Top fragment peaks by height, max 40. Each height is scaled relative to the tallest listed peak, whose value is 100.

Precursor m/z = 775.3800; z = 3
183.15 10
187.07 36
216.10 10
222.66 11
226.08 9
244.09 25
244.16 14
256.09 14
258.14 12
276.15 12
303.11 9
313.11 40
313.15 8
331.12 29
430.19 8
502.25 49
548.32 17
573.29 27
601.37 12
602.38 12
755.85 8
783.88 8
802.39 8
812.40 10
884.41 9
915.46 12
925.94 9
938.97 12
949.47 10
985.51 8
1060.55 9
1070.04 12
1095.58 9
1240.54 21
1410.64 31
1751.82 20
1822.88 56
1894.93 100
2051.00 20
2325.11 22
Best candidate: DASGVASLLGTTEVAIVEAPEEK plus a potassium ion in place of a proton (+37.956 Da), site not determined (probable)
Precursor neutral mass: 2323.118 Da
Labelled peaks: 187.07 -> b2, 256.09 -> b3-H2O, 258.14 -> y2-H2O, 276.15 -> y2, 313.11 -> b4-H2O, 331.12 -> b4, 430.19 -> b5, 502.25 -> y4, 573.29 -> y5, 755.85 -> y14++, 812.40 -> y15++, 938.97 -> y18-H2O++, 985.51 -> y9, 1240.54 -> b13, 1410.64 -> b15, 1751.82 -> b18, 1822.88 -> b19, 1894.93 -> y18, 2051.00 -> y20

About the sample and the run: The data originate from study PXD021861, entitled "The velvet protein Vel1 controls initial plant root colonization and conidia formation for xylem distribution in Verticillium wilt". Sample species: Verticillium dahliae JR2. Recorded for this sample: strain: JR2; material: mycelium; medium: potato dextrose medium; time: 72 h growth; extract: GFP-Trap affinity pull-down. The proteins had been digested by trypsin. Instrument used: Q Exactive HF. Fragment m/z values are singly charged equivalents where a charge could be assigned, and as recorded otherwise.